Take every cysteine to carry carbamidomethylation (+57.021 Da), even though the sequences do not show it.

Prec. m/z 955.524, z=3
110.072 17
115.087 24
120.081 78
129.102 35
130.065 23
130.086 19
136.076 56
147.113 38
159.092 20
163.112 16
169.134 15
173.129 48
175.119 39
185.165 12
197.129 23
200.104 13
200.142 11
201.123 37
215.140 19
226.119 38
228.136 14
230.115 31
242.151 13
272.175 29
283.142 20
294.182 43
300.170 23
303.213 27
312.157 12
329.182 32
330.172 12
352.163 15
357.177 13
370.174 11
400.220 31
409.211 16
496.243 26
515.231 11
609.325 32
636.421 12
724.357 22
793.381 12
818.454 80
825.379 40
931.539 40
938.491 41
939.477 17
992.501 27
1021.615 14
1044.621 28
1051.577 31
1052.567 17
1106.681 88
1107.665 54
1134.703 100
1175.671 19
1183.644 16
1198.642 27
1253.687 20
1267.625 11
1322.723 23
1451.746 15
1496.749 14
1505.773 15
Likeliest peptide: SLQAVGLRPVIPQGSYFLITDISDFK (confidence 0.99)
Mods: none; Chemical formula: C133H210N32O38; Monoisotopic mass: 2863.5484 Da; Bonds covered: 16 of 25; Protein match: Kynurenine--oxoglutarate transaminase 1 (KYAT1, A0A5F9CE90); Organism: Oryctolagus cuniculus; Order not fixed by the main ion series: S1-L2, G6-V10, P12-Q13, G14-Y16, I19-T20
Marked peaks:
- immonium F, 120.081
- y1-H2O, 129.102
- y1-NH3, 130.086
- immonium Y, 136.076
- y1, 147.113
- internal PV-CO, 169.134
- a2, 173.129
- internal PV, 197.129
- internal QA, 200.104
- b2, 201.123
- internal IT, 215.140
- internal PQ, 226.119
- internal AVG, 228.136
- internal LQ, 242.151
- internal PQG, 283.142
- y2, 294.182
- b3-NH3, 312.157
- b3, 329.182
- internal PQGS, 370.174
- b4, 400.220
- y3, 409.211
- y4, 496.243
- y5, 609.325
- y6, 724.357
- y8, 938.491
- b10, 1021.615
- y9, 1051.577
- b11, 1134.703
- y21++, 1183.644
- y10, 1198.642
- y13, 1505.773

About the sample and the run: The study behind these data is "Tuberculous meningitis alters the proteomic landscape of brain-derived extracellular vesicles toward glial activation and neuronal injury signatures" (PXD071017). Biological source: Oryctolagus cuniculus. The digest was prepared with trypsin. Acquired on Orbitrap Exploris 240.